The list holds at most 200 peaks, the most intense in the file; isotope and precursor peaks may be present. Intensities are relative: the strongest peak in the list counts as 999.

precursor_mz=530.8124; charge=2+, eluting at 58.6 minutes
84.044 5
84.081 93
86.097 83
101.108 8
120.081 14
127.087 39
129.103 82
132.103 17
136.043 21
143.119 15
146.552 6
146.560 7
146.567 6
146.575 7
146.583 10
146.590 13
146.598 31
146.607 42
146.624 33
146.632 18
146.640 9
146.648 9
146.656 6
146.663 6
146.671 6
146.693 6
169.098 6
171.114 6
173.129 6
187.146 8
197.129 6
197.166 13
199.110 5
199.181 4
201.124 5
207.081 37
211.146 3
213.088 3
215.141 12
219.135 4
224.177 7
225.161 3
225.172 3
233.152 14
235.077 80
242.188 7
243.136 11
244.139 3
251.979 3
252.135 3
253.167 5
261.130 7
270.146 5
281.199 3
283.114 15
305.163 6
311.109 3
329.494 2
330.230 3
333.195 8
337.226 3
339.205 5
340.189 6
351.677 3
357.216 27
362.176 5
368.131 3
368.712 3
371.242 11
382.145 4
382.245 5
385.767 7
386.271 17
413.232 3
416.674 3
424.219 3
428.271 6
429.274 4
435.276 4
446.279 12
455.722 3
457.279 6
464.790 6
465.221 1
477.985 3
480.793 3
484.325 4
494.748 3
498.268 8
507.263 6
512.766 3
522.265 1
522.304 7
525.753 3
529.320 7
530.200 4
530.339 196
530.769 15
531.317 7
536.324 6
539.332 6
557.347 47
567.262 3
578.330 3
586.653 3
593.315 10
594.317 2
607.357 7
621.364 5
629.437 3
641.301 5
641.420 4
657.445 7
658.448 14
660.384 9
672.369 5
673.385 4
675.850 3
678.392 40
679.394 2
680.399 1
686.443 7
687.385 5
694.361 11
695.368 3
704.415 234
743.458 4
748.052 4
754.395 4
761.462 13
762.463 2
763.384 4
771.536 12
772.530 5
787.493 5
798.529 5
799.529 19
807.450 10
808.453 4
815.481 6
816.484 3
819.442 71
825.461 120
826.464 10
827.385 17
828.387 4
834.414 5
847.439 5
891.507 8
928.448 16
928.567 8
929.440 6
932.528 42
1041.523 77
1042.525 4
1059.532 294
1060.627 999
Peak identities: 435.276 (y3 +LRF) | 536.324 (y4 +T) | 607.357 (y5 +A) | 704.415 (y6 +P) | 819.442 (y7 +D) | 932.528 (y8 +L) | 242.188 (b2 +KL) | 357.216 (b3 +D) | 305.163 (y2-NH3) | 687.385 (y6-NH3) | 224.177 (b2-H2O) | 225.161 (b2-NH3) | 339.205 (b3-H2O) | 340.189 (b3-NH3) | 101.108 (a1) | 522.304 (parent-NH3++) | 84.081 (immonium K-NH3) | 86.097 (immonium L/I) | 120.081 (immonium F)
Call: KLDPATLRF (confidence 0.90)
Mods: none
Elemental formula: C49H81N13O13
Share of listed intensity explained: 18%
Bonds covered: 6 of 8
Species: Homo sapiens
Order not fixed by the main ion series: L7-F9

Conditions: Taxonomy: Homo sapiens. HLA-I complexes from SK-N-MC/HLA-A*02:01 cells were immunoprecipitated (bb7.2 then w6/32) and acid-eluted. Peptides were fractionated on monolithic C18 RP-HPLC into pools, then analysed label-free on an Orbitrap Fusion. Recorded for this sample: run type: fraction series; strain: SK-N-MC expressing HLA-A*02:01; material: cells; health: Ewing sarcoma; treatment: untreated; extract: HLA class I peptides (bb7.2 immunoprecipitation); fraction: 4. The peptides were not produced by a protease digestion step. Measured on Orbitrap Fusion.